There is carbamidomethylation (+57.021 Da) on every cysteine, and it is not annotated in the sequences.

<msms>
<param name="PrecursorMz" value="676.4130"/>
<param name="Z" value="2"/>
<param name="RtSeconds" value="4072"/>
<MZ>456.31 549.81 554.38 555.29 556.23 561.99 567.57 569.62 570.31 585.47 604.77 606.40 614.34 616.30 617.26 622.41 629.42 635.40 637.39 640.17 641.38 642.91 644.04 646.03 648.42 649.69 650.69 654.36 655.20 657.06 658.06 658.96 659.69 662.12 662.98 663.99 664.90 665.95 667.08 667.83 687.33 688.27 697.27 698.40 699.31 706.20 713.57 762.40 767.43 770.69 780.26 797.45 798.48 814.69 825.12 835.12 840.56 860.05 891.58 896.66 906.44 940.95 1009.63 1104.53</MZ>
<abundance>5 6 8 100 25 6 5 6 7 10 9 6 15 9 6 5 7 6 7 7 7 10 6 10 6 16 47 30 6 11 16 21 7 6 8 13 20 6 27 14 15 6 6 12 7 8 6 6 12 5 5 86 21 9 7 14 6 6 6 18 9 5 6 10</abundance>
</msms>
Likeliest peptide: SGVVLELVPPLTK [very high, 99%]
Intensity explained: 41% | Bond coverage: 6 of 12
Annotated peaks: 555.29 (y5), 797.45 (b8), 654.36 (y6), 556.23 (y5 M+1), 798.48 (b8 M+1), 896.66 (y8), 698.40 (b7), 767.43 (y7), 1104.53 (b11), 637.39 (y6-NH3), 699.31 (b7 M+1), 1009.63 (y9), 655.20 (y6 M+1), 456.31 (b5)

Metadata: Protease for the digest: trypsin. The data were collected using CID fragmentation. Fragment masses are of low resolution, good to about 0.5 m/z.